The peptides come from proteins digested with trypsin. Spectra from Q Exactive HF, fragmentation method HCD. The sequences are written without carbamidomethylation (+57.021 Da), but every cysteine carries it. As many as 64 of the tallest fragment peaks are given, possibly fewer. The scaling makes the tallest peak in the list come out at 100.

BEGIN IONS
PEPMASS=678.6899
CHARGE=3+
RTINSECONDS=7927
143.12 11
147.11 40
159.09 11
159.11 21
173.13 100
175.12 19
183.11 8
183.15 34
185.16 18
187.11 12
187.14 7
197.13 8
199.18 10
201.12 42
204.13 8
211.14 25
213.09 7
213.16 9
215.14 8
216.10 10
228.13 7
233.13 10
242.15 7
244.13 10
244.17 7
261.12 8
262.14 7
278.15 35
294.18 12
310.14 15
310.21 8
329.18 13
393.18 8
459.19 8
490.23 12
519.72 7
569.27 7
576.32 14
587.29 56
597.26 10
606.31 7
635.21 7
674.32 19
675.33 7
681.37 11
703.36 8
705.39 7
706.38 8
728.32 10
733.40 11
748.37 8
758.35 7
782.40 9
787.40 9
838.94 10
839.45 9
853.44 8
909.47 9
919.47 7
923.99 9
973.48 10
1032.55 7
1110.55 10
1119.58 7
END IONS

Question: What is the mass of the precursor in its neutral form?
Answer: 2033.048 Da, found by subtracting 1.00728 from the m/z and multiplying the difference by 3.

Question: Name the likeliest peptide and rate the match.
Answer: SIQPIVTNAHWLSPPDMK
Match probability: 0.99

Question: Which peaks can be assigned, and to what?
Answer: 173.13 (a2) | 587.29 (y5) | 201.12 (b2) | 147.11 (y1) | 278.15 (y2) | 183.15 (PI-CO internal) | 211.14 (PI internal) | 674.32 (y6) | 185.16 (IV-CO internal) | 310.14 (PPD internal) | 329.18 (b3) | 490.23 (y4) | 159.09 (imm W) | 973.48 (y8) | 1110.55 (y9) | 216.10 (TN internal) | 213.16 (IV internal) | 787.40 (y7) | 748.37 (y13²⁺) | 310.21 (PIV internal) | 393.18 (y3) | 183.11 (b2-H2O) | 261.12 (y2-NH3) | 853.44 (y15²⁺) | 242.15 (IQ internal) | 569.27 (y5-H2O) | 213.09 (PD internal)

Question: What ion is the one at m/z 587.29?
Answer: The peak at m/z 587.29 is assigned to y5, which represents the last 5 residues (PPDMK), charge 1+.